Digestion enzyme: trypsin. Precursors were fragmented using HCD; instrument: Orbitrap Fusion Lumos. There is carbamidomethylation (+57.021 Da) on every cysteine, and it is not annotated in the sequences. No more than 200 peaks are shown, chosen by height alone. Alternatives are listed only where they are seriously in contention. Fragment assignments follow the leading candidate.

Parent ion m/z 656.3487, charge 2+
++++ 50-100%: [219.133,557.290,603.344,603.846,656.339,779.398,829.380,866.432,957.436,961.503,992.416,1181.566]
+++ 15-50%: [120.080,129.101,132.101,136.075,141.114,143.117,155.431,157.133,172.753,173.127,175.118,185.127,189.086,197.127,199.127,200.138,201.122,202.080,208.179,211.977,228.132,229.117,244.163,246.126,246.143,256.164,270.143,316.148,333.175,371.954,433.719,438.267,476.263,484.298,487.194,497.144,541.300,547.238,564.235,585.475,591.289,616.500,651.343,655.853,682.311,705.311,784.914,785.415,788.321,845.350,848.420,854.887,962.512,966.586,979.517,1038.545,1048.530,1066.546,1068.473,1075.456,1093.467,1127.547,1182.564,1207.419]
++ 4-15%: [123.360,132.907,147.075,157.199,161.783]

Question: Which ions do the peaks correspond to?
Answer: 132.101 is y1+; 246.143 is y2+; 333.175 is y3+; 185.127 is b2+; 651.343 is b6+; 779.398 is b7+; 866.432 is b8+; 433.719 is b8++; 979.517 is b9+; 1066.546 is b10+; 228.132 is y2-H2O+; 229.117 is y2-NH3+; 316.148 is y3-NH3+; 1181.566 is y11-NH3+; 591.289 is y11-NH3++; 848.420 is b8-H2O+; 961.503 is b9-H2O+; 1048.530 is b10-H2O+; 157.133 is a2+; 1038.545 is a10+; 962.512 is b9-H2O+ isotope; 1182.564 is y11-NH3+ isotope

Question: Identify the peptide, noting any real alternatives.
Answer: {"IAESHLQSISNL": 0.99}

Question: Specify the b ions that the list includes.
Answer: b2, b6, b7, b8, b9 and b10.

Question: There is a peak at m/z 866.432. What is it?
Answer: What appears at m/z 866.432 is b8+, namely the first 8 residues (IAESHLQS), charge 1+.

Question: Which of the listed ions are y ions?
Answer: y1, y2 and y3.

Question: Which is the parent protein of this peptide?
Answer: Protein phosphatase 1 regulatory subunit 1B (PPP1R1B, Q9UD71), residues 85 to 96.